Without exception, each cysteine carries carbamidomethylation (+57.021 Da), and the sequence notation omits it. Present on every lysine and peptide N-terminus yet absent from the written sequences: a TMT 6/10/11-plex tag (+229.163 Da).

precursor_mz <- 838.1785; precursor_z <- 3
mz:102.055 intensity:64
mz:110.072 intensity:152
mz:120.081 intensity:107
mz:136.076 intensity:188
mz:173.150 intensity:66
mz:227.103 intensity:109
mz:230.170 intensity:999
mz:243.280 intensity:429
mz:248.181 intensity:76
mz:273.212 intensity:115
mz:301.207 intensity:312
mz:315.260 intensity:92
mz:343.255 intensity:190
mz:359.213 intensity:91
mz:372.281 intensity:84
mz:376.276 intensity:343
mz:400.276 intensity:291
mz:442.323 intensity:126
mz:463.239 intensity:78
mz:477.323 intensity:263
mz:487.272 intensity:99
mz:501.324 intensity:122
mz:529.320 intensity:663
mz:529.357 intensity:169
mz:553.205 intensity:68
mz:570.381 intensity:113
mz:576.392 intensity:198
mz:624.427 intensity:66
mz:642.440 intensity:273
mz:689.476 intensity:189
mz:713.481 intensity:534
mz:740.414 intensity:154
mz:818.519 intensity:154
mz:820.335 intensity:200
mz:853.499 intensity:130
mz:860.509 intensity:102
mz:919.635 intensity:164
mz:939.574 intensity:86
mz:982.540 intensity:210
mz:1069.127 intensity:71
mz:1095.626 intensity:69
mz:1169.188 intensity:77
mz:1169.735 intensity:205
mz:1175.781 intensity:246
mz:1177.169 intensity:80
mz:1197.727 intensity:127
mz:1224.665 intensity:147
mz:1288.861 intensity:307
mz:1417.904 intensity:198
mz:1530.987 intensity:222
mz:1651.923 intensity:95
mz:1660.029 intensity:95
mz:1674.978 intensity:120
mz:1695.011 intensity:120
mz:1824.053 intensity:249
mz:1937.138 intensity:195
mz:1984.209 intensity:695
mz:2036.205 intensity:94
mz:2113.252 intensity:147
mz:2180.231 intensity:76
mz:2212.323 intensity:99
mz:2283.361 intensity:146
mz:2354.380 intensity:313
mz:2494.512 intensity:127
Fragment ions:
- 102.055: imm E
- 227.103: internal EP
- 230.170: whole tag
- 273.212: a1
- 301.207: b1
- 372.281: a2
- 376.276: y1
- 400.276: b2
- 477.323: y2
- 501.324: a3
- 529.320: b3
- 576.392: y3
- 689.476: y4
- 713.481: internal IEIK
- 740.414: b5
- 818.519: y5
- 853.499: b6
- 982.540: b7
- 1069.127: b15^2+
- 1095.626: b8
- 1175.781: y6
- 1224.665: b9
- 1288.861: y7
- 1417.904: y8
- 1530.987: y9
- 1660.029: y10
- 1695.011: b11
- 1824.053: b12
- 1937.138: b13
- 1984.209: y13
- 2036.205: b14
- 2113.252: y14
- 2212.323: y15
Best match: AVEPNLEIEIKEIVTK
Confidence: 99%
Alternative assignments: none close
Precursor mass error: +0.2 ppm | Neutral mass: 2511.514 Da | Residues the ladder does not order: P4-N5

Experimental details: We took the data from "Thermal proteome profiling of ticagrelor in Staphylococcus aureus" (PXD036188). The origin of the sample is Staphylococcus aureus. Sample conditions: tmt mix: ticagrelor doses and temperatures (2D thermal proteome profiling). Cleavage enzyme: trypsin. The measurements were made on Q Exactive.